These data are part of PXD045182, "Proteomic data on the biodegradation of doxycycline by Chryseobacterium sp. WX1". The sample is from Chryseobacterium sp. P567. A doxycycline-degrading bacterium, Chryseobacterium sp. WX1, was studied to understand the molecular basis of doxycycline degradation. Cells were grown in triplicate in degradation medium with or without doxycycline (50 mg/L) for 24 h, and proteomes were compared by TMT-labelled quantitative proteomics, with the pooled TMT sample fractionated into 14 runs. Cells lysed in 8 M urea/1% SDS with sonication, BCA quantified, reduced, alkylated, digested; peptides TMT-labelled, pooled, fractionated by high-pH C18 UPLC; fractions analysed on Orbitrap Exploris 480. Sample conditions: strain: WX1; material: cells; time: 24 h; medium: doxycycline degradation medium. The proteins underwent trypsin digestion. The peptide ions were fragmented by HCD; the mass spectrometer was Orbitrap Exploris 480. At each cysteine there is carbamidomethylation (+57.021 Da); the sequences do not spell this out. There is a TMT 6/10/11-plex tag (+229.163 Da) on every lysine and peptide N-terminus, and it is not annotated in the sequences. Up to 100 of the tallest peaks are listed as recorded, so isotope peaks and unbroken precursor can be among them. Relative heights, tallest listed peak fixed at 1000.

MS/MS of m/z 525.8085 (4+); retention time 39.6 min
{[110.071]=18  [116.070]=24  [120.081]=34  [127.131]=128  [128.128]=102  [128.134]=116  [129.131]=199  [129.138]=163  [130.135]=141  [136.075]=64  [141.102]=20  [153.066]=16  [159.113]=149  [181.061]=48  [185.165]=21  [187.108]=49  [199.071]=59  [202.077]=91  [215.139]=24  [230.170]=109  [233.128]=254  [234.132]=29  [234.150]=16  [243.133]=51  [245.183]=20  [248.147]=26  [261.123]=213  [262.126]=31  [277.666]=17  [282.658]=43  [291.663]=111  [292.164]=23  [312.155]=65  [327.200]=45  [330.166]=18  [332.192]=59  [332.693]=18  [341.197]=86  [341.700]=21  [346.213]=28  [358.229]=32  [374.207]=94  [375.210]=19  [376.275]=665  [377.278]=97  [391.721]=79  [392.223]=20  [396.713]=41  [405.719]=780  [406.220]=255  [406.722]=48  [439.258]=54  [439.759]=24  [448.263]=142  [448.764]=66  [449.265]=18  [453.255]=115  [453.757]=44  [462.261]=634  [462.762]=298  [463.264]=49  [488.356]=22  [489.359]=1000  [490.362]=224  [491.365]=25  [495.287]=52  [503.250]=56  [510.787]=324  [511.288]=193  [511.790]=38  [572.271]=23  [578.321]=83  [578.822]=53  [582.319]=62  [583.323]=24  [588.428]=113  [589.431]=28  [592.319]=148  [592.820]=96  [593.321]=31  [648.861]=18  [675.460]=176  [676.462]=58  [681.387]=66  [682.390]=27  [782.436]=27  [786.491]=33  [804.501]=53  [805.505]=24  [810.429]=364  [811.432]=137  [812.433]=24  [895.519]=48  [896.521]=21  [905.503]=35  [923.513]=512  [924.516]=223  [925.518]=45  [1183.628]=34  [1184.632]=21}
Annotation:
376.28,y1
489.36,y2
245.18,y2^2
588.43,y3
675.46,y4
804.50,y5
358.23,b1
495.29,b2
248.15,b2^2
582.32,b3
291.66,b3^2
681.39,b4
341.20,b4^2
810.43,b5
405.72,b5^2
923.51,b6
462.26,b6^2
510.79,b7^2
1183.63,b8
592.32,b8^2
648.86,b9^2
786.49,y5-18
282.66,b3-18^2
332.19,b4-18^2
396.71,b5-18^2
905.50,b6-18
453.26,b6-18^2
782.44,a5
895.52,a6
159.11,SV-28 internal
187.11,SV internal
215.14,EI-28 internal
233.13,PY-28 internal
243.13,EI internal
261.12,PY internal
312.16,LES-18 internal
330.17,LES internal
374.21,IPY internal
439.26,VEIP internal
503.25,EIPY internal
110.07,imm. H
136.08,imm. Y
230.17,intact tag
127.13,tag reporter
128.13,tag reporter
128.13,tag reporter
129.13,tag reporter
129.14,tag reporter
130.14,tag reporter
234.13,PY-28 internal 13C
262.13,PY internal 13C
292.16,b3^2 13C
332.69,b4-18^2 13C
341.70,b4^2 13C
375.21,IPY internal 13C
377.28,y1 13C
406.22,b5^2 13C
406.72,b5^2 13C2
453.76,b6-18^2 13C
462.76,b6^2 13C
463.26,b6^2 13C2
490.36,y2 13C
491.37,y2 13C2
511.29,b7^2 13C
511.79,b7^2 13C2
583.32,b3 13C
589.43,y3 13C
592.82,b8^2 13C
593.32,b8^2 13C2
676.46,y4 13C
682.39,b4 13C
805.51,y5 13C
811.43,b5 13C
812.43,b5 13C2
896.52,a6 13C
924.52,b6 13C
925.52,b6 13C2
1184.63,b8 13C
Proposed peptide: QHSVEIPYLESVLK
Estimated probability: 99%
Mods: only the fixed ones | Formula: C91[13C]8H160N20[15N]2O27 | Theoretical neutral mass: 2099.2032 Da | Precursor mass error: +0.8 ppm | Explained intensity: 91% | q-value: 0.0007 | Measured neutral mass: 2099.205 Da | Residues the ladder does not order: none